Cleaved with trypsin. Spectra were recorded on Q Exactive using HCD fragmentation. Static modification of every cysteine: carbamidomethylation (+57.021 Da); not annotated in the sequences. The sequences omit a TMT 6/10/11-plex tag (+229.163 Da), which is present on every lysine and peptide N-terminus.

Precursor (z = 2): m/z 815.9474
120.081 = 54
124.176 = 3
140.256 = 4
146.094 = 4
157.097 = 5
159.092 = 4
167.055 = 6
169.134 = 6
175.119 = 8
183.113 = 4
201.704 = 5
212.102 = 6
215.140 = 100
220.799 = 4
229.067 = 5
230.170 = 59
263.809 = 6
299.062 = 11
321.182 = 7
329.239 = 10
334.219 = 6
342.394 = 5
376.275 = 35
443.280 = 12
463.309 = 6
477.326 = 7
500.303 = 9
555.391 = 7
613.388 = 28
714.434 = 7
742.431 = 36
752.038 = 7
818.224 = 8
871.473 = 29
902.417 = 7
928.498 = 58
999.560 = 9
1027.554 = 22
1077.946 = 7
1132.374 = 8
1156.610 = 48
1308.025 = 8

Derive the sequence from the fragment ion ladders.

With a charge of 2+, the precursor at m/z 815.9474 amounts to 1629.880 Da as a neutral molecule.

Series: b; read from: N-terminus; start: a proton (1.007):
b1 329.239: +328.232 = V with the terminal +229.16
b2 443.280: +114.041 = N
b3 500.303: +57.023 = G
b4 613.388: +113.085 = L/I
b5 742.431: +129.043 = E
b6 871.473: +129.042 = E
b7 928.498: +57.025 = G
b8 1027.554: +99.056 = V
b9 1156.610: +129.056 = E
(MH+ - H2O) less the final b ion: 456.27 = an open gap

These singly charged ions give only part of the sequence: VNGLEEGVE<gap 456.27>. Mass does not tell L from I, so L stands for either.

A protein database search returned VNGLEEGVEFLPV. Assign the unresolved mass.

- FLPV: calculated 456.274, observed 456.27
Peptide mass: 1629.882 Da (calculated).

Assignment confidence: secure, 99%
Ion assignments:
* 120.08 = imm F
* 157.10 = int(GV)
* 215.14 = y2
* 230.17 = whole tag
* 329.24 = b1
* 443.28 = b2
* 500.30 = b3
* 613.39 = b4
* 714.43 = a5
* 742.43 = b5
* 871.47 = b6
* 928.50 = b7
* 1027.55 = b8
* 1156.61 = b9